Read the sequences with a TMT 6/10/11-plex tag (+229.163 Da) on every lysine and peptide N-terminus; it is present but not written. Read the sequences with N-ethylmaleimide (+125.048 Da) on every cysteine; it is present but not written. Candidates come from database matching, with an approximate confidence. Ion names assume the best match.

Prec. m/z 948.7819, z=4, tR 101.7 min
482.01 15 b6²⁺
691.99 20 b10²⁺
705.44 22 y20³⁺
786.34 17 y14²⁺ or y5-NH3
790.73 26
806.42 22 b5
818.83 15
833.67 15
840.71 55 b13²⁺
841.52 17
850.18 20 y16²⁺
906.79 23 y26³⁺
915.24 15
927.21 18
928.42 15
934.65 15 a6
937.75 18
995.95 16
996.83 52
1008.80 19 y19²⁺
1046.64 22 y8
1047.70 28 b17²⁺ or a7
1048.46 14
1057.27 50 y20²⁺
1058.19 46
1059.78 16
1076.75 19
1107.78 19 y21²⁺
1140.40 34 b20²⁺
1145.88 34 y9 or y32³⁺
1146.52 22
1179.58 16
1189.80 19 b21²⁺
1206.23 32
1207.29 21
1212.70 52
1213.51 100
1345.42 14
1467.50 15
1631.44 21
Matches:
1. QGLYDRLPPLPVTPGMEGAGVVVAVGEGVGDRK, 90%
Modifications: only the fixed ones | Calculated mass: 3791.0810 Da | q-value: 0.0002 | Protein: Synaptic vesicle membrane protein VAT-1 homolog (Vat1, Q62465) | Residues: 110-142 | Taxon: Mus musculus | Measured neutral mass: 3791.098 Da | Order taken from the database: Q1-D5, P8-L10, P11-V12, G15-E17, G18-G20, V22-V25, G26-K33

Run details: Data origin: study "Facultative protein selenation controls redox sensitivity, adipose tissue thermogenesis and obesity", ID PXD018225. The sample is from Mus musculus. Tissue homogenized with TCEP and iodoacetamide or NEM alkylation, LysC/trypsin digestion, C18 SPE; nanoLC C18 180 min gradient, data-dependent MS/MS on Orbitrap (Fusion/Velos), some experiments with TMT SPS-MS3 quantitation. enzyme=trypsin. MS/MS on LTQ Orbitrap Velos, fragmentation by CID. Low-resolution MS/MS; allow 0.5 m/z on fragment masses.